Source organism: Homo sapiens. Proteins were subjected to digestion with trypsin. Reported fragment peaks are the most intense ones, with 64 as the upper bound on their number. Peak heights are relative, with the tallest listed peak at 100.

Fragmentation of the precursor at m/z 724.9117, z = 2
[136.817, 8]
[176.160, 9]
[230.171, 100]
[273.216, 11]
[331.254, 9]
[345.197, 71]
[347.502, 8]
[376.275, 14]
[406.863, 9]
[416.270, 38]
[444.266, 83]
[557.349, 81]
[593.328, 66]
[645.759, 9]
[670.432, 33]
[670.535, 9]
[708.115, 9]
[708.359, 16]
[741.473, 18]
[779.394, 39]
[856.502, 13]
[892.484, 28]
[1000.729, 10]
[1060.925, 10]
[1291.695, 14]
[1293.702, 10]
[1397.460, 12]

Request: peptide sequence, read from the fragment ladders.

The neutral mass is 1447.809 Da for the 2+ precursor at m/z 724.9117.

y-ion ladder, read starting at the C-terminus, from H2O plus a proton (19.018):
y1 376.275: +357.257 = K(+229.16)
y3 593.328: +217.053 = a gap (could be C(+57.02) + G, in either order)
y4 708.359: +115.031 = D
y5 779.394: +71.035 = A
y6 892.484: +113.090 = L/I
Last y ion to MH+: 556.33 = a gap (residues unknown)

The b series is read from the N-terminus and starts from a proton (1.007):
b1 345.197: +344.190 = D with the terminal +229.16
b2 444.266: +99.069 = V
b3 557.349: +113.083 = L/I
b4 670.432: +113.083 = L/I
b5 741.473: +71.041 = A
b6 856.502: +115.029 = D
What remains between the final b ion and the whole peptide (MH+, less water)? 574.30 = a gap (residues unknown)

Putting the steps together: [TMT6plex]-DVLLAD{217.053}K[TMT6plex]. This is not a full sequence. L is written for L/I.

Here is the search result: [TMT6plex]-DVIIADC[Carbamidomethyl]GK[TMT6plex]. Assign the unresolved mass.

- C[Carbamidomethyl]G: calculated 217.052, observed 217.053
The peptide's calculated mass is 1447.811 Da.

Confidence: 99%
Ion assignments: 230.171 whole tag, 444.266 b2, 557.349 b3, 345.197 b1, 593.328 y3, 779.394 y5, 416.270 a2, 670.432 b4, 892.484 y6, 741.473 b5, 708.359 y4, 376.275 y1, 856.502 b6